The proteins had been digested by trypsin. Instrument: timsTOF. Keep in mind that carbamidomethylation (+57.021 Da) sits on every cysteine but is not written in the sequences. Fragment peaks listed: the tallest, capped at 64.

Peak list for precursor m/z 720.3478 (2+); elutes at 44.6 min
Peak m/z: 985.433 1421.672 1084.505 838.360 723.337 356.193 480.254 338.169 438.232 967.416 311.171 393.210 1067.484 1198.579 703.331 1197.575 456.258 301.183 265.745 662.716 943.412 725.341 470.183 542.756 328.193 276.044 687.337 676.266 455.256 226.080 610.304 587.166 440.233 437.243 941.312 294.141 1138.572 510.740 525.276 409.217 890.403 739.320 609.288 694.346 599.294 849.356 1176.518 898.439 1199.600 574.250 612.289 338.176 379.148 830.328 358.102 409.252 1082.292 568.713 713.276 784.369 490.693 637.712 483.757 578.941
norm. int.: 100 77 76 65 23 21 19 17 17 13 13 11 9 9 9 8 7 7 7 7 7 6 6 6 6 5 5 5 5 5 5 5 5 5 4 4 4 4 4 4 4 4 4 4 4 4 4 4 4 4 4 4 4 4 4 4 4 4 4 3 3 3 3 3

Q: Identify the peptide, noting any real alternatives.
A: QNIVFDNEAYAR
ID confidence: 99%
Not ruled out: nothing close

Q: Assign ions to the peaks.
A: y3 (409.217), y4 (480.254), y5 (609.288), y6 (723.337), y7 (838.360), y8 (985.433), y9 (1084.505), y9^2 (542.756), y10 (1197.575), y10^2 (599.294), b3 (356.193), b4 (455.256), y8-H2O (967.416), y9-NH3 (1067.484), b2-NH3 (226.080), b3-H2O (338.176), b4-H2O (437.243), b4-NH3 (438.232), b8-NH3 (943.412), b10-H2O (1176.518), a3 (328.193), y10 13C (1198.579)